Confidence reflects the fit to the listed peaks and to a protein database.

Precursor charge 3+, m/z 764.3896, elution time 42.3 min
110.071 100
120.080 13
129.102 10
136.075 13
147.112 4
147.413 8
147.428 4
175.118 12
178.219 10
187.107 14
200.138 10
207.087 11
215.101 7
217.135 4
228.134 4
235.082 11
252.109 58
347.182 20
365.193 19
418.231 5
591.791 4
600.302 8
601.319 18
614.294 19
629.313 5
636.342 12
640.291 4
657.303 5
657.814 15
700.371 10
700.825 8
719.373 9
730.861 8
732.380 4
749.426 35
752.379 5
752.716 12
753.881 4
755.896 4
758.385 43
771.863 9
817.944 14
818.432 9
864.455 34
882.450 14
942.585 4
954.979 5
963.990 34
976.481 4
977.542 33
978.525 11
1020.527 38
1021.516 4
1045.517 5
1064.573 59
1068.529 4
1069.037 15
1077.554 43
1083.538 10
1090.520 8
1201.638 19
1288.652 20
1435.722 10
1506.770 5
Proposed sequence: HNIYEKAFSHSLDLNSIFR
Certainty: 99%
Competing matches: n/a
PTMs: none
Formula: C104H155N29O30
Measured neutral mass: 2290.147 Da
Order taken from the database: N15-F18
Peak assignments:
110.071	imm H
120.080	imm F
136.075	imm Y
175.118	y1
200.138	internal KA
228.134	internal NI
235.082	b2-17
252.109	b2
347.182	b3-18
365.193	b3
601.319	y10^2+
614.294	b10^2+
636.342	y5
657.303	b5
657.814	b11^2+
749.426	y6
753.881	y13^2+
758.385	p-18^3+
771.863	b13^2+
817.944	y14^2+
818.432	y14^2+ M+1
864.455	y7
882.450	y15^2+
954.979	y16-18^2+
963.990	y16^2+
976.481	b17-18^2+
977.542	y8
1020.527	y17^2+
1064.573	y9
1068.529	y18-18^2+
1069.037	y18-17^2+
1077.554	y18^2+
1090.520	b9
1201.638	y10
1288.652	y11
1435.722	y12
1506.770	y13

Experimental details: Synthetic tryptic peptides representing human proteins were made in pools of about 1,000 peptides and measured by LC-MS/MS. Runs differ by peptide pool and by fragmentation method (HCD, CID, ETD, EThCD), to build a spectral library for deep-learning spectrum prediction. Recorded for this sample: run type: standard; material: synthetic tryptic peptide pool. The spectra come from Orbitrap Fusion ETD, and fragmentation was by HCD. The sample consists of synthetic peptides.